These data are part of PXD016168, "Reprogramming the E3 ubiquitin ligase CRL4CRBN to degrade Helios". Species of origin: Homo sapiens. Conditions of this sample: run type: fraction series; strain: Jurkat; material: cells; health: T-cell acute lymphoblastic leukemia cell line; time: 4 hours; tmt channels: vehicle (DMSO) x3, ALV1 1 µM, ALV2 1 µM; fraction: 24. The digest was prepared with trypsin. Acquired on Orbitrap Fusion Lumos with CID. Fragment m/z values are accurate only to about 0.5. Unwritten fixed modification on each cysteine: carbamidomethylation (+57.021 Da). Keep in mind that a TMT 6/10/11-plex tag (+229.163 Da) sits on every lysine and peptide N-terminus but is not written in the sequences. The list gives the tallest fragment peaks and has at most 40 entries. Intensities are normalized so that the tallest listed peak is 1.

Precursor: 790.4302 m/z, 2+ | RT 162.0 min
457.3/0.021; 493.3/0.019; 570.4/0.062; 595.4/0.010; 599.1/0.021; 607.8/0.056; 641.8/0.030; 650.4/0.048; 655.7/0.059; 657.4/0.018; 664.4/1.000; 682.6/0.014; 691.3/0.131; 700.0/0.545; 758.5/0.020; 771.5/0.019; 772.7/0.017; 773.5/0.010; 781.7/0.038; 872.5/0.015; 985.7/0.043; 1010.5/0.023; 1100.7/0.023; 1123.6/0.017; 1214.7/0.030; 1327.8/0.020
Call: QVLSNTLDNIAY (99%)
Molecular formula: C67[13C]4H115N16[15N]O23; Mass error: +0.1 ppm; Cleavages seen: 9 of 11; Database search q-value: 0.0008; Neutral mass: 1578.846 Da; Cleavage: one end was not made by the enzyme
Fragment ions:
457.3/0.021 b2; 493.3/0.019 none; 570.4/0.062 b3; 595.4/0.010 y5; 599.1/0.021 none; 607.8/0.056 none; 641.8/0.030 none; 650.4/0.048 none; 655.7/0.059 none; 657.4/0.018 b4; 664.4/1.000 none; 682.6/0.014 none; 691.3/0.131 y6-NH3; 700.0/0.545 none; 758.5/0.020 none; 771.5/0.019 b5; 772.7/0.017 none; 773.5/0.010 none; 781.7/0.038 none; 872.5/0.015 b6; 985.7/0.043 b7; 1010.5/0.023 y9; 1100.7/0.023 b8; 1123.6/0.017 y10; 1214.7/0.030 b9; 1327.8/0.020 b10